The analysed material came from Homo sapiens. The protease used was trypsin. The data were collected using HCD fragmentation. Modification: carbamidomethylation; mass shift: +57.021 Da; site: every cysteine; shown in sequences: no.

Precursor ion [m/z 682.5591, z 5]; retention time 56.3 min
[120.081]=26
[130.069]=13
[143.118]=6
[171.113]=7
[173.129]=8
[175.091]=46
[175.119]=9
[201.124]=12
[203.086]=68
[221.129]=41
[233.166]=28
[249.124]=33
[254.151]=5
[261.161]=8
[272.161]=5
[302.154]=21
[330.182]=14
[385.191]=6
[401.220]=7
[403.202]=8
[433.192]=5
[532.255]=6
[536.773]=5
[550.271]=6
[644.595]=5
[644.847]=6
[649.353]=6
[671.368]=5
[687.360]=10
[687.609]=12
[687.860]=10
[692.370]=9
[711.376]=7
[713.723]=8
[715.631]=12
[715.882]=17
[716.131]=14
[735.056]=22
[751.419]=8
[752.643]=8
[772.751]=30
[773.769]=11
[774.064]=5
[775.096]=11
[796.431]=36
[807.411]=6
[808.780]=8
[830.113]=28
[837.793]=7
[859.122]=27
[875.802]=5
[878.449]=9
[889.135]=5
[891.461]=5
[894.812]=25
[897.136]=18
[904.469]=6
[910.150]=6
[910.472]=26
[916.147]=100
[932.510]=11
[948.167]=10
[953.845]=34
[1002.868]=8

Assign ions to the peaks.
916.147	y23+++
203.086	b2
175.091	a2
221.129	TF-CO internal
796.431	y19+++
953.845	y24+++
249.124	TF internal
772.751	y18+++
233.166	FI-CO internal
830.113	y20+++
859.122	y21+++
120.081	F immonium
735.056	y17+++
302.154	b3
897.136	y22+++
201.124	VT internal
692.370	y16+++
175.119	y1
403.202	b4
1002.868	y25+++
261.161	FI internal
173.129	VT-CO internal
171.113	AV internal
550.271	b5
385.191	b4-H2O
649.353	y15+++
143.118	AV-CO internal
254.151	AVT-H2O internal
272.161	AVT internal
536.773	y8++

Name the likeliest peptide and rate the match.
  MAVTFIGNSTAIQELFKRISEQFTAM[Oxidation]FRR (confidence 99%)

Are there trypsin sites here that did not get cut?
Missed cleavages: 3; C-terminal to K17, R18 and R28.